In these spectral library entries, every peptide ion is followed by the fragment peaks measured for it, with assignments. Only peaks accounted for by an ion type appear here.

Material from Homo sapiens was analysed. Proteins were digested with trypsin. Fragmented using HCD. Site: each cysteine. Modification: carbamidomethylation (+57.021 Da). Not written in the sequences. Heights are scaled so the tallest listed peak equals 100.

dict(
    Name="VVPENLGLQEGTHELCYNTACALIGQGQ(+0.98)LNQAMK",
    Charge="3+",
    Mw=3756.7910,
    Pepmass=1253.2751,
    mz=np.array([199.144,227.102,278.153,341.145,345.159,349.190,454.227,477.251,591.291,704.377,833.415,890.439,1001.472,1018.500,1058.489,1075.519,1188.606,1229.071,1301.684,1372.731,1460.159,1532.753,1553.730,1603.790,1616.818,1704.818,1759.843,1771.823,1780.331]),
    intensity=np.array([4.9,6.0,4.4,12.8,4.1,7.0,7.1,6.9,5.8,5.3,4.3,24.8,5.1,8.7,7.3,100.0,40.1,4.5,17.3,12.5,4.9,16.2,7.0,9.7,4.2,3.9,3.7,4.0,10.0]),
    annotation=["b2+","int PE","y2+","int PEN","int CAL","y3+","int PENL","y4+","y5+","y6+","y7+","y8+","y9-NH3+","y9+","y10-NH3+","y10+","y11+","b22++","y12+","y13+","y26-NH3++","y14+","y28++","y15+","b15+","y16+","b16-NH3+","y32-NH3++","y32++"]
)
Assignment confidence: near certain